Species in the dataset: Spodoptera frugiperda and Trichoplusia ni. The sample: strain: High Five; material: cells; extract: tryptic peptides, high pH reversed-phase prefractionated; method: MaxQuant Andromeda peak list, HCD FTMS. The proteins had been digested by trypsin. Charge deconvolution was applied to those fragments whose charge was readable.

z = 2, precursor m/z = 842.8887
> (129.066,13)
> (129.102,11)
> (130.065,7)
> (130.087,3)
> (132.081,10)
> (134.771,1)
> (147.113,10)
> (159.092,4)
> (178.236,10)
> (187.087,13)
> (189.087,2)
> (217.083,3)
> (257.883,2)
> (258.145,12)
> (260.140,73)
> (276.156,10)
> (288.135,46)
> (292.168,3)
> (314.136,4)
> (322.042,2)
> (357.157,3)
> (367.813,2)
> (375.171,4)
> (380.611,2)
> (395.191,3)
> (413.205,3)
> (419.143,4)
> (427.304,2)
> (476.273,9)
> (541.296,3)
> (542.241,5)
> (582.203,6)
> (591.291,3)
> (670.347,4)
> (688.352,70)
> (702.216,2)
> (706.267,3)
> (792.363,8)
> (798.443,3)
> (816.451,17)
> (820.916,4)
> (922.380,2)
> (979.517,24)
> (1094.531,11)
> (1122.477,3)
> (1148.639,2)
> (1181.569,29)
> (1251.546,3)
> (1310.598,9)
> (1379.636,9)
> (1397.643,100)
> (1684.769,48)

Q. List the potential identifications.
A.
- TWSESDYKPDTVEK (confidence 0.99)

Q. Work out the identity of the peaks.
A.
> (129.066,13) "n/a"
> (129.102,11) "y1-H2O"
> (130.065,7) "n/a"
> (130.087,3) "y1-NH3"
> (132.081,10) "n/a"
> (134.771,1) "n/a"
> (147.113,10) "y1"
> (159.092,4) "imm. W"
> (178.236,10) "n/a"
> (187.087,13) "n/a"
> (189.087,2) "internal SE-CO"
> (217.083,3) "internal SE"
> (257.883,2) "n/a"
> (258.145,12) "y2-H2O"
> (260.140,73) "a2"
> (276.156,10) "y2"
> (288.135,46) "b2"
> (292.168,3) "internal YK"
> (314.136,4) "internal PDT"
> (322.042,2) "n/a"
> (357.157,3) "b3-H2O"
> (367.813,2) "n/a"
> (375.171,4) "b3"
> (380.611,2) "n/a"
> (395.191,3) "n/a"
> (413.205,3) "internal PDTV"
> (419.143,4) "internal SESD"
> (427.304,2) "n/a"
> (476.273,9) "y4"
> (541.296,3) "n/a"
> (542.241,5) "n/a"
> (582.203,6) "n/a"
> (591.291,3) "n/a"
> (670.347,4) "y6-H2O"
> (688.352,70) "y6"
> (702.216,2) "n/a"
> (706.267,3) "b6"
> (792.363,8) "y13^2"
> (798.443,3) "y7-H2O"
> (816.451,17) "y7"
> (820.916,4) "n/a"
> (922.380,2) "n/a"
> (979.517,24) "y8"
> (1094.531,11) "y9"
> (1122.477,3) "n/a"
> (1148.639,2) "n/a"
> (1181.569,29) "y10"
> (1251.546,3) "n/a"
> (1310.598,9) "n/a"
> (1379.636,9) "y12-H2O"
> (1397.643,100) "y12"
> (1684.769,48) "prec"

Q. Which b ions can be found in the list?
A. b2, b3 and b6.